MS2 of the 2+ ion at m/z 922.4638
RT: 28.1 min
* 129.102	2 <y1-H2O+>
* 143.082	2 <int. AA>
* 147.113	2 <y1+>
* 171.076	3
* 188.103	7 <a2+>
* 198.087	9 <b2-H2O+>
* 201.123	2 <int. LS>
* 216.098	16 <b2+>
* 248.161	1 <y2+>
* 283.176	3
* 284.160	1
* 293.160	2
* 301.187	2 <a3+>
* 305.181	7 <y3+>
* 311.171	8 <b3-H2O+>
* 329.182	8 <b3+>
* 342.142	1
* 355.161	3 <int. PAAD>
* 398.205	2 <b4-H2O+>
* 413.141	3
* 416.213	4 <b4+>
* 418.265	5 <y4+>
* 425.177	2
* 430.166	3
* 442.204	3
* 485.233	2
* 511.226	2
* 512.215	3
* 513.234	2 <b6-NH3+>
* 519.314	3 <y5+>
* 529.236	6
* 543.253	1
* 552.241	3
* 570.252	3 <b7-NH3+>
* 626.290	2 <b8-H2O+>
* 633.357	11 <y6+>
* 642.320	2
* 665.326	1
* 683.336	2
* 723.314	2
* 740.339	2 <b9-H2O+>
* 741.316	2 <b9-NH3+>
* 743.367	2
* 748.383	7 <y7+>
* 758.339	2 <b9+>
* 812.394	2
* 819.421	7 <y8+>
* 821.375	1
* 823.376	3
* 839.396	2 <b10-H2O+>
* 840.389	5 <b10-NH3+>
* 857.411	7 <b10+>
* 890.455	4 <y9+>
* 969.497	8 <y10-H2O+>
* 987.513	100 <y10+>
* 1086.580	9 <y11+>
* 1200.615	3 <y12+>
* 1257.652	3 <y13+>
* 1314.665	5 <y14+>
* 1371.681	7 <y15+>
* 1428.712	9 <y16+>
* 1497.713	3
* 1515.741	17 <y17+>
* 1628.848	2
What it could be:
#1 NTLSGGGGNVPAADNTLGTK, 99%
PTMs: none; Molecular formula: C75H126N24O30; Theoretical neutral mass: 1842.9072 Da; Explained intensity: 84%; Bond coverage: 18 of 19; Source protein: IPTL-CTERM protein sorting domain-containing protein (MELA_00855, A0A564ZIL9); Location: 152-171; Protein's organism: Candidatus Methylomirabilis; Precursor neutral mass: 1842.913 Da; Stretches of unproven order: N1-T2

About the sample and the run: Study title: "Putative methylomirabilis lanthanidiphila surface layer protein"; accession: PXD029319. Organism of origin: Candidatus Methylomirabilis lanthanidiphila. Recorded for this sample: material: enriched S-layer patches from bioreactor enrichment culture; medium: nitrite mineral medium with methane; extract: S-layer enrichment (SDS boiling, ultracentrifugation). Proteins were proteolysed with trypsin. Spectra were acquired on Q Exactive.